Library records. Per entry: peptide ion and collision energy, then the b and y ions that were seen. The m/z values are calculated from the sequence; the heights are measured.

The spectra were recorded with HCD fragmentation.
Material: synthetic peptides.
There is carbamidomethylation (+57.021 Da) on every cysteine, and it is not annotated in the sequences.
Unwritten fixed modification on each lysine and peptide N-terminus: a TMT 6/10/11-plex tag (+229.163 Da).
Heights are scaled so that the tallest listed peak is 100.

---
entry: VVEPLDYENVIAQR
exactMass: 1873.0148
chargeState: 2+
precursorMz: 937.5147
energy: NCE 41
mz: [329.239, 557.350, 428.307, 992.516, 175.119, 882.513, 700.410, 1317.680, 374.215, 487.299, 767.486, 303.178, 586.367, 654.402, 1045.577, 1107.543, 1288.662, 829.453, 1174.619, 1545.791, 1446.722, 554.275, 1220.627]
abundance: [100, 53, 46, 41, 37, 37, 19, 18, 12, 9, 8, 7, 7, 5, 5, 5, 5, 4, 4, 4, 3, 2, 2]
ann: ["b1", "b3", "b2", "y8", "y1", "b6", "y6", "y11", "y3", "y4", "b5", "y2", "y5", "b4", "b7", "y9", "b9", "y7", "b8", "y13", "y12", "y9++", "y10"]

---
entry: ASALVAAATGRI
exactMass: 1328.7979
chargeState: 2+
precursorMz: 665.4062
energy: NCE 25
mz: [599.859, 301.207, 572.361, 671.429, 388.239, 459.276, 659.383, 1029.605, 758.452, 742.466, 884.540, 588.346, 813.503, 517.309, 871.536, 942.573, 446.272, 345.224]
abundance: [100, 52, 30, 29, 22, 22, 21, 19, 17, 14, 14, 13, 13, 10, 10, 9, 8, 7]
ann: ["b11++", "b1", "b4", "b5", "b2", "b3", "y7", "y11", "y8", "b6", "b8", "y6", "b7", "y5", "y9", "y10", "y4", "y3"]

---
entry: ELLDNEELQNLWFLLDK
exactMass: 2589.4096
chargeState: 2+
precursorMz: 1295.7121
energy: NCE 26
mz: [376.276, 700.408, 1050.619, 864.539, 491.303, 717.471, 604.387, 1072.536, 1185.620, 1540.806, 1277.745, 1313.679, 585.381, 943.493, 1891.016, 472.297, 1405.804, 359.213, 1427.722, 1163.703, 1518.888, 1726.885, 814.451, 1873.953, 1647.931, 1987.037, 1776.973]
abundance: [100, 81, 44, 42, 33, 33, 32, 31, 30, 29, 28, 26, 25, 25, 22, 20, 20, 18, 17, 15, 14, 14, 12, 11, 10, 6, 4]
ann: ["y1", "b4", "y6", "y5", "y2", "y4", "y3", "b7", "b8", "b11", "y8", "b9", "b3", "b6", "y13", "b2", "y9", "b1", "b10", "y7", "y10", "b12", "b5", "b13", "y11", "b14", "y12"]

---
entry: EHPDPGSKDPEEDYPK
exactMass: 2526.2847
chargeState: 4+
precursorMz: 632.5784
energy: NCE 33
mz: [473.328, 354.679, 496.272, 910.478, 708.351, 631.307, 711.375, 237.168, 376.276, 946.457, 607.321, 636.392, 359.213, 474.586, 1106.557, 880.461, 751.419, 553.782, 549.951, 833.440, 248.639, 861.951, 592.965, 653.861, 436.243, 888.944, 1027.989, 297.166, 403.206, 431.716, 685.662, 789.924, 824.423]
abundance: [100, 94, 64, 47, 37, 31, 26, 25, 22, 22, 19, 19, 17, 12, 12, 9, 8, 7, 6, 6, 5, 5, 4, 4, 2, 2, 2, 1, 1, 1, 1, 1, 1]
ann: ["y2", "b4++", "b2", "y12++", "b4", "b13+++", "b9++", "y2++", "y1", "b13++", "y12+++", "y3", "b1", "b9+++", "y7", "y5", "y4", "y7++", "b11+++", "y10++", "b2++", "y11++", "b12+++", "b8++", "b8+++", "b12++", "b14++", "b3++", "b5++", "b6++", "b14+++", "y9++", "b11++"]

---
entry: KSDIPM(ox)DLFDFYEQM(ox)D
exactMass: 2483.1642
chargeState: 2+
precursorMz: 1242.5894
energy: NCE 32
mz: [789.487, 902.571, 818.936, 892.471, 281.080, 409.139, 687.889, 587.428, 1038.524, 974.002, 1261.686, 761.423, 1102.553, 701.245, 1374.770, 538.181, 674.460, 848.313, 999.624, 1521.839, 1636.866, 134.045]
abundance: [100, 63, 61, 26, 25, 17, 17, 15, 13, 11, 11, 10, 7, 6, 5, 3, 3, 3, 3, 3, 3, 1]
ann: ["b3", "b4", "b10++", "b11++", "y2", "y3", "b8++", "b1", "b13++", "b12++", "b7", "b9++", "b14++", "y5", "b8", "y4", "b2", "y6", "b5", "b9", "b10", "y1"]

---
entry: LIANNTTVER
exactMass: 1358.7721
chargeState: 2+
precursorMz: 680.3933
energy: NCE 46
mz: [343.254, 175.119, 456.338, 641.418, 527.375, 755.461, 304.162, 403.230, 504.278, 904.448, 1017.532, 605.325, 856.509, 719.368, 833.411, 957.557]
abundance: [100, 99, 64, 50, 42, 21, 10, 10, 9, 9, 8, 6, 6, 5, 4, 1]
ann: ["b1", "y1", "b2", "b4", "b3", "b5", "y2", "y3", "y4", "y8", "y9", "y5", "b6", "y6", "y7", "b7"]